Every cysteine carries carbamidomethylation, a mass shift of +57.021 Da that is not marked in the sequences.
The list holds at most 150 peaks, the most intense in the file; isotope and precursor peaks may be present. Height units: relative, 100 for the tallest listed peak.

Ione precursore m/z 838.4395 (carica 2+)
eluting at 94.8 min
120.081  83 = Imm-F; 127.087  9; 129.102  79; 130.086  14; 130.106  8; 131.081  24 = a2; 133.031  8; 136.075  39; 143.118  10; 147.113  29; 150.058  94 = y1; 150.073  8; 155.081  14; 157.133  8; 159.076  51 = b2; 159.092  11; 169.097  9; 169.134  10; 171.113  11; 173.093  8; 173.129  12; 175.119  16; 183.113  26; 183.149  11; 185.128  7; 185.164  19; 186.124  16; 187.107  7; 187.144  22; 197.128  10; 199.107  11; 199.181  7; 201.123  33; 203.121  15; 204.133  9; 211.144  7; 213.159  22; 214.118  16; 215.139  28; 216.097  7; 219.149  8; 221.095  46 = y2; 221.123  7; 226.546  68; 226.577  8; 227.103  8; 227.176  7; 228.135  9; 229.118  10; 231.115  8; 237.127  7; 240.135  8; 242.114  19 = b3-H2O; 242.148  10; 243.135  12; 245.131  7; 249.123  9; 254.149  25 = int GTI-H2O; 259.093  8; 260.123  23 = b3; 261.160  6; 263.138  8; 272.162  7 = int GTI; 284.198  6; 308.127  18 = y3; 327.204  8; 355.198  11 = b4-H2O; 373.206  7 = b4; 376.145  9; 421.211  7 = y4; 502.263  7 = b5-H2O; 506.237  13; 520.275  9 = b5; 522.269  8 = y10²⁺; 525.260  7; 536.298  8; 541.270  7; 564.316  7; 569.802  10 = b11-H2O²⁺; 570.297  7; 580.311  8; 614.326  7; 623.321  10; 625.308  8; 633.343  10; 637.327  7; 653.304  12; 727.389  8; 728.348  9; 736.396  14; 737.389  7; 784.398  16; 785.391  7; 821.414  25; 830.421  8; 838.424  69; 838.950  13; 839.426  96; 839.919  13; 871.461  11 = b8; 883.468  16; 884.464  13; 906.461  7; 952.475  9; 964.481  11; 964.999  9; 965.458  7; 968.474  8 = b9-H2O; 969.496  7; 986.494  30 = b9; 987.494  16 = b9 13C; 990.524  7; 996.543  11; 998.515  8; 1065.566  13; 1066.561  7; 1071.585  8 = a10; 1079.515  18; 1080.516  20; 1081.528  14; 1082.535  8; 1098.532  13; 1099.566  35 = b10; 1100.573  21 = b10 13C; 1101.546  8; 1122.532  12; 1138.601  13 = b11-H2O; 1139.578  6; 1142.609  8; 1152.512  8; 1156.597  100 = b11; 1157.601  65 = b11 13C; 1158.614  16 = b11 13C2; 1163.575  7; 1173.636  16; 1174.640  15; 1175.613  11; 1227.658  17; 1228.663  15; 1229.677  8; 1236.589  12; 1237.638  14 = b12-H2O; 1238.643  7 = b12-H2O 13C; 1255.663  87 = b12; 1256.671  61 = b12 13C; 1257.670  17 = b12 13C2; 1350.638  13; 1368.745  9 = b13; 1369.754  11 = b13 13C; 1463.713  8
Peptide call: TGTIFITHDLGVISAM
Confidence in the match: 99%
Competing matches: none found
Theoretical neutral mass: 1674.8651 Da
Precursor mass error: -0.4 ppm
Matched intensity: 39%
Protein: Oligopeptide/dipeptide ABC transporter, ATP-binding protein (Ferpe_1835, H9UEE3)
Species: Fervidobacterium pennivorans
Neutral mass: 1674.864 Da
Specificity: one end was not made by the enzyme
Residues whose order the peaks leave open: T1-G2, T7-H8

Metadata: The origin of the sample is Fervidobacterium pennivorans DSM 9078. Conditions of this sample: strain: DSM 9078; genome: CP003260. The peptides come from proteins digested with trypsin. Instrument: Orbitrap Exploris 480.